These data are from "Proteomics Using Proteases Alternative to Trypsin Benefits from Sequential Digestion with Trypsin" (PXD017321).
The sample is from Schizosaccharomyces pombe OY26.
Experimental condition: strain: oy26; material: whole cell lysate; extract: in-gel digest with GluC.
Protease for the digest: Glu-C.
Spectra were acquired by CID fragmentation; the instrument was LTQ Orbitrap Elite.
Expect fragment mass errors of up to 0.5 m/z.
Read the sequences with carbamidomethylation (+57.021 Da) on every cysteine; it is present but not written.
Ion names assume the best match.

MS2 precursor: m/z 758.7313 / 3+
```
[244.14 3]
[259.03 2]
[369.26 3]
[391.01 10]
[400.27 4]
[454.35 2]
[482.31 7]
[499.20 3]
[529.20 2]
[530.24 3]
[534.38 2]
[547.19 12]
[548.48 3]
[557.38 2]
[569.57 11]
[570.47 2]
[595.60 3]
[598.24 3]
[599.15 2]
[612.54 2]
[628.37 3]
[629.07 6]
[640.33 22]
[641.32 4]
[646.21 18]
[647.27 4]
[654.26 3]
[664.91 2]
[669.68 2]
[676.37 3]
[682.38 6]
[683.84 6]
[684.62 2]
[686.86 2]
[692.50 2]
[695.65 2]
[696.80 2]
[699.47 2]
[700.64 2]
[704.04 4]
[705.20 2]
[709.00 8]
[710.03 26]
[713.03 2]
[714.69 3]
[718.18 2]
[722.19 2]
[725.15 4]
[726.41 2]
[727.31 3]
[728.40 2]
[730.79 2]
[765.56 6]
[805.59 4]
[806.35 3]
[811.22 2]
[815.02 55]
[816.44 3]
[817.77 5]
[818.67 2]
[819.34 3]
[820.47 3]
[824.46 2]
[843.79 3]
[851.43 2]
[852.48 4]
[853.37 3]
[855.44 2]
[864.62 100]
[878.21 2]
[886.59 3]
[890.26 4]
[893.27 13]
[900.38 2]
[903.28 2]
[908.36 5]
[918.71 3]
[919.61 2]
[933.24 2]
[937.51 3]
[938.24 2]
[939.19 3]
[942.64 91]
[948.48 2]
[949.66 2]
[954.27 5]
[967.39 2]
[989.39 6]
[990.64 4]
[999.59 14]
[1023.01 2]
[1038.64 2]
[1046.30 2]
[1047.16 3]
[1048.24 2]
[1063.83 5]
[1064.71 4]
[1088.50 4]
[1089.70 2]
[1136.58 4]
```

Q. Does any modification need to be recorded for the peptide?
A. No, nothing to report.

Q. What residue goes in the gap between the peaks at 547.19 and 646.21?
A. Observed difference: 99.02. Matching residue: valine (V). Residue mass: 99.07.

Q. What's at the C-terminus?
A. Glutamate, i.e. E.

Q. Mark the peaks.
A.
391.01  y3 +NEE
547.19  y5 +GV
646.21  y6 +V
908.36  y8 +YV
482.31  b4
640.33  b6 +SA
824.46  b8 +PS
683.84  b13(2+)
815.02  b15(2+) +YV
864.62  b16(2+) +V
893.27  b17(2+) +G
942.64  b18(2+) +V
999.59  b19(2+) +N
710.03  b20(3+) +E
727.31  y7-18
641.32  b6 M+1
647.27  y6 M+1

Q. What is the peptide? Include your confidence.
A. RVIISAPSKDAPMYVVGVNEE
Est. probability: 99%
Close rivals: none

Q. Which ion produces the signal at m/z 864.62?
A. At m/z 864.62 the ion is b16(2+), which denotes the first 16 residues (RVIISAPSKDAPMYVV), charge 2+.

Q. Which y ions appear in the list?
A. y3, y5, y6 and y8.

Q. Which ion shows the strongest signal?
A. m/z 864.62 represents b16(2+), namely the first 16 residues (RVIISAPSKDAPMYVV), charge 2+.

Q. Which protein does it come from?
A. Glyceraldehyde-3-phosphate dehydrogenase 1 (tdh1, P78958), residues 118 to 138.